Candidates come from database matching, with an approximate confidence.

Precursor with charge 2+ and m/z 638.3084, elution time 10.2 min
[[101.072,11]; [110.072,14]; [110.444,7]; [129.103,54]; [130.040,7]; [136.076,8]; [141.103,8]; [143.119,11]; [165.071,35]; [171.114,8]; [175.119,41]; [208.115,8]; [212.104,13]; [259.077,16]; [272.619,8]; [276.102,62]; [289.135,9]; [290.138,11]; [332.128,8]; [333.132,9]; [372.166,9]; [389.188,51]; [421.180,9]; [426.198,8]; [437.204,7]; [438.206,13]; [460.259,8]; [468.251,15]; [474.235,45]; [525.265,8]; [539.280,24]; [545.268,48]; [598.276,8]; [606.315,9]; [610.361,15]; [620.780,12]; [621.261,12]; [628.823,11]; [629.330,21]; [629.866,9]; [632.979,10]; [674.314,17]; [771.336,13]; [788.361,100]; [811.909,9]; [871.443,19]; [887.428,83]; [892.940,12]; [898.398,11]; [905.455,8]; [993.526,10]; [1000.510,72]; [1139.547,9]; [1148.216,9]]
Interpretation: M(+15.99)QLVNEAPSDR, probability 99%
Molecular formula: C51H86N16O20S
Monoisotopic mass: 1274.5925 Da
Mass error: +7.6 ppm
Bond coverage: 7 of 10
Source protein: Cytochrome-c oxidase (DEACI_0711, A0A8S0WEF1)
Location: 478-488
Organism: Acididesulfobacillus acetoxydans
Residues whose order the peaks leave open: M1-Q2, P8-D10
Fragment ions:
101.072 immonium Q
175.119 y1+
212.104 b2-CH4SO+
259.077 b2-NH3+
276.102 b2+
372.166 b3-NH3+
389.188 b3+
474.235 y4+
545.268 y5+
674.314 y6+
771.336 y7-NH3+
788.361 y7+
887.428 y8+
1000.510 y9+

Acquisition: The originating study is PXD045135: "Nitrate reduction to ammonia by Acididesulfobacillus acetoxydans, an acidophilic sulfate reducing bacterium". The sample under study is from Acididesulfobacillus acetoxydans. Sample details: strain: DSM 29876; material: cells; medium: anoxic basal medium with glycerol and yeast extract; time: mid-exponential phase; treatment: nitrate as electron acceptor (20 mM nitrate). The enzyme used for digestion was trypsin. The mass spectrometer used was Orbitrap Exploris 480, with HCD as the fragmentation method.